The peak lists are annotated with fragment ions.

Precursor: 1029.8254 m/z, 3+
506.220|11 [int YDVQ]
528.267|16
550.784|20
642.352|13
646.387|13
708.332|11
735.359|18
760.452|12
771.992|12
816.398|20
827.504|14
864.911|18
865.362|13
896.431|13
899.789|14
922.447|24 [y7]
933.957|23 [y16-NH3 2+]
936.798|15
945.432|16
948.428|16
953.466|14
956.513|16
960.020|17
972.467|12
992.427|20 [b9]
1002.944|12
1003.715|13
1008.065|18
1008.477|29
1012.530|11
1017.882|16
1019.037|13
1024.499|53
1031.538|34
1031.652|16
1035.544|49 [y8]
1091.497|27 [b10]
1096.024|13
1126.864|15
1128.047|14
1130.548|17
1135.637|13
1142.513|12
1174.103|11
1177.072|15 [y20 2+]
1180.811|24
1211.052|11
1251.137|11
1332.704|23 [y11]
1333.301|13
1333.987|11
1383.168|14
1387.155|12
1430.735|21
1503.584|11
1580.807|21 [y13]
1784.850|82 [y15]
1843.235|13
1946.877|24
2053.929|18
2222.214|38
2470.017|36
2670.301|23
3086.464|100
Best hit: SELSGNFEQVIVGM[+15.9949]M[+15.9949]TPTVLYDVQELR, probable, 90%
Mods: oxidation on M14 and oxidation on M15
Monoisotopic mass: 3086.4940 Da
Error: -12.8 ppm
Matched intensity: 23%
Cleavages seen: 8 of 26
Order not shown by the fragments: S1-F7, E8-Q9, I11-V12, G13-M14, M15-T16, P17-V19, Y21-R27

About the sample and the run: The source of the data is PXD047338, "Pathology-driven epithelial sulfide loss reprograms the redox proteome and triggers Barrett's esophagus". Species sampled: Homo sapiens. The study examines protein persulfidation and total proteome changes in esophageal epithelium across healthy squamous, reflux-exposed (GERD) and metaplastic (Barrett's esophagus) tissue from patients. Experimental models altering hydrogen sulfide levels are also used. Recorded for this sample: material: esophageal biopsy. The digest was prepared with trypsin. Spectrometer: timsTOF Pro 2.